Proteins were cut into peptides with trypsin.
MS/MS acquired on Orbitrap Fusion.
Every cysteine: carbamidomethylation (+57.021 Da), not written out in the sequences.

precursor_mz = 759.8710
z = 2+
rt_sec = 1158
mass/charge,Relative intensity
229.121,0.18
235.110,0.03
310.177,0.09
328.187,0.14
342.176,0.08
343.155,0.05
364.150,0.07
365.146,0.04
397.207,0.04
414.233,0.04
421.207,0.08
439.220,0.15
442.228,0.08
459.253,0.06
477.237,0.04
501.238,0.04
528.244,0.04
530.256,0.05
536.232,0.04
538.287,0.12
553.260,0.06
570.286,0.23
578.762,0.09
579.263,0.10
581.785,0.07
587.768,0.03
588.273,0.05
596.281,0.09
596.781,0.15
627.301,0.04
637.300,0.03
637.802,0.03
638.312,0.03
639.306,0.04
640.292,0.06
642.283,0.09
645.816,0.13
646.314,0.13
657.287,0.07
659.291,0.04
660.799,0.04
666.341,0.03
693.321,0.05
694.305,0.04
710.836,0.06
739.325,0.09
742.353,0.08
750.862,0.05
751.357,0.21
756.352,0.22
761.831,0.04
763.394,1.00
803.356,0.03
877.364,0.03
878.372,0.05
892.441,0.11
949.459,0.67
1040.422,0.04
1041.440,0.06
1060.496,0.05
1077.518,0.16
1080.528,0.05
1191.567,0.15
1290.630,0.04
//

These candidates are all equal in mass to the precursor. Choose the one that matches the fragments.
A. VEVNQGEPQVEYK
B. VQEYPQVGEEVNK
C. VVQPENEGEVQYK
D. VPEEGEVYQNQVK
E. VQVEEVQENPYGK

A

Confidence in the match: 0.99
Fragment ions: b2+ at 229.121 | y2+ at 310.177 | b3+ at 328.187 | VNQ internal at 342.176 | a4+ at 414.233 | y3-H2O+ at 421.207 | y3+ at 439.220 | b4+ at 442.228 | y9-H2O++ at 530.256 | y4+ at 538.287 | b5-NH3+ at 553.260 | b5+ at 570.286 | y10-NH3++ at 587.768 | y10++ at 596.281 | b6+ at 627.301 | y11-NH3++ at 637.300 | y11-NH3++ iso1 at 637.802 | y11++ at 645.816 | y11++ iso1 at 646.314 | y5+ at 666.341 | b7-NH3+ at 739.325 | precursor-H2O++ at 750.862 | precursor-NH3++ at 751.357 | b7+ at 756.352 | y6+ at 763.394 | y7+ at 892.441 | y8+ at 949.459 | y9-NH3+ at 1060.496 | y9+ at 1077.518 | b10+ at 1080.528 | y10+ at 1191.567 | y11+ at 1290.630